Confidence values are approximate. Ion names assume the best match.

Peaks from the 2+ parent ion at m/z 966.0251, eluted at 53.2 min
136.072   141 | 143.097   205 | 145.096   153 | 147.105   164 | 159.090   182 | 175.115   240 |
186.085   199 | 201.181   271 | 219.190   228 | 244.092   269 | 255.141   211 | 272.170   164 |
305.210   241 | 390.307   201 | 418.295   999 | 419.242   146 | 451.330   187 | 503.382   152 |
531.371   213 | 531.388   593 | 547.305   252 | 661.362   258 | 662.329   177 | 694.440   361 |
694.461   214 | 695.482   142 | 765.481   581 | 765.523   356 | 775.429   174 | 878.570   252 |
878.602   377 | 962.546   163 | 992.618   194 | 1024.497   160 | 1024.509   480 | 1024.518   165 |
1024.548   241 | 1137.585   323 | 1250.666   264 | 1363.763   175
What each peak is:
b1 418.295
b2 531.388
b3 694.440
b4 765.481
b5 878.570
b6 992.618
b10 1363.763
a1 390.307
a2 503.382
Matches:
#1 [+304.2054]-LLYAINEGQGSFDLS	secure
Formula: C80[13C]7H135N20[15N]O28; Mass error: +18.9 ppm; Bonds covered: 7 of 14; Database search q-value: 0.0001; Observed mass: 1930.036 Da; Stretches of unproven order: E7-G10, S11-S15

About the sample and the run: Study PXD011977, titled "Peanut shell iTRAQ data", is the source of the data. Species: Arachis hypogaea. Conditions of this sample: run type: fraction series; material: shell; extract: high-pH reversed-phase peptide fraction; itraq channels: mixed treatment conditions. Proteolysis was carried out with trypsin. Instrument = TripleTOF 5600.